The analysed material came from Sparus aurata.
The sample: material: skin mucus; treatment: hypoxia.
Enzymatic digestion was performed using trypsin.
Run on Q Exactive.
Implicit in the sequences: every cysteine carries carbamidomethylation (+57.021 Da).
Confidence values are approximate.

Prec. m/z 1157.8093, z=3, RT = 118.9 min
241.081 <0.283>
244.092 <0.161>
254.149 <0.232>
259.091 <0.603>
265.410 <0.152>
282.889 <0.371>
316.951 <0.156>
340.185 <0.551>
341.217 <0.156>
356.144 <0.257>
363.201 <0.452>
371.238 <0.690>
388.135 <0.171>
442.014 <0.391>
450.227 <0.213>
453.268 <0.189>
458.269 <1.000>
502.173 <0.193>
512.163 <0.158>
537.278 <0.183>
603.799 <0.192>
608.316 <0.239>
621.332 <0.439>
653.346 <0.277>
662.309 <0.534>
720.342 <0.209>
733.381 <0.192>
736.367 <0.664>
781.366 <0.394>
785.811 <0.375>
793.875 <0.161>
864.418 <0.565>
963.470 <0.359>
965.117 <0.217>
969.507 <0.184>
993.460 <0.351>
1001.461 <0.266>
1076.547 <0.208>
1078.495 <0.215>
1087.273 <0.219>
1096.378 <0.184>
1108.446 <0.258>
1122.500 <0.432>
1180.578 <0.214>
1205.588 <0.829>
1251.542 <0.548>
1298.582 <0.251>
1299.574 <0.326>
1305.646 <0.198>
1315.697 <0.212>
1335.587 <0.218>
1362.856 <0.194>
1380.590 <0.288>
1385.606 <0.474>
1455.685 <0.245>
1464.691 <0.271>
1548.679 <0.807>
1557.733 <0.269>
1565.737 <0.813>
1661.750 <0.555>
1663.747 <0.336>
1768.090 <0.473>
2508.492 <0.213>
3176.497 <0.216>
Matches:
- IASLSFNPEDEEEEEEENEEEEQDYSPVR, 90%
Modified residues: none | Theoretical neutral mass: 3470.4281 Da | Cleavages seen: 9 of 28 | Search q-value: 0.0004 | Protein match: Family with sequence similarity 50 member A (FAM50B, A0A671UBF1) | Position in protein: 117-145 | Organism: Sparus aurata | Observed mass: 3470.406 Da | Order taken from the database: I1-N7, P8-N18, Q23-D24, P27-R29
Labelled peaks: 254.15 = b3-H2O, 371.24 = y3, 388.14 = internal EEE, 458.27 = y4, 502.17 = internal EEEN, 621.33 = y5, 733.38 = b7, 864.42 = y7, 993.46 = y8, 1122.50 = y9, 1251.54 = y10, 1380.59 = y11